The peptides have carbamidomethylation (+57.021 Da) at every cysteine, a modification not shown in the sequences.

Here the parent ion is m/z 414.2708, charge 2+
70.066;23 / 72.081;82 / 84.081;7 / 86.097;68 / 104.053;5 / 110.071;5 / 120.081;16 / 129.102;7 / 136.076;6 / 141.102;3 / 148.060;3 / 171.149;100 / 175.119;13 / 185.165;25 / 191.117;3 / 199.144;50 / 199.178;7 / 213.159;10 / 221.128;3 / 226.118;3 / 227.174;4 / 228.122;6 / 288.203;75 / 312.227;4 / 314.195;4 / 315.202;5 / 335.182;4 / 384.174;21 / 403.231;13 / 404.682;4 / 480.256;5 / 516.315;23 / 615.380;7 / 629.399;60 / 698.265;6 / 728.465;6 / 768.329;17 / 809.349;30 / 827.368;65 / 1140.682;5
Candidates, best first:
* VVILDIR	secure
PTMs: none
Elemental formula: C38H70N10O10
Mass error: -0.7 ppm
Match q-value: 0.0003
Marked peaks: 72.081 -> immonium V; 86.097 -> immonium L/I; 171.149 -> a2; 175.119 -> y1; 185.165 -> int(VI-28); 199.144 -> b2; 213.159 -> int(VI); 227.174 -> int(IL); 288.203 -> y2; 312.227 -> b3; 315.202 -> y5^2; 403.231 -> y3; 516.315 -> y4; 629.399 -> y5; 728.465 -> y6

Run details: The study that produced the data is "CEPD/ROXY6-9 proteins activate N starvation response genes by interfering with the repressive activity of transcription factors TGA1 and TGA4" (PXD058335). The sample was obtained from Arabidopsis thaliana. Experimental condition: strain: Col-0; material: root; treatment: biotin 150 µM, 1 h; extract: streptavidin pull-down of biotinylated proteins. The peptides result from digestion with trypsin. MS used: Q Exactive HF. The software merged each recognised isotope cluster into one peak at charge 1.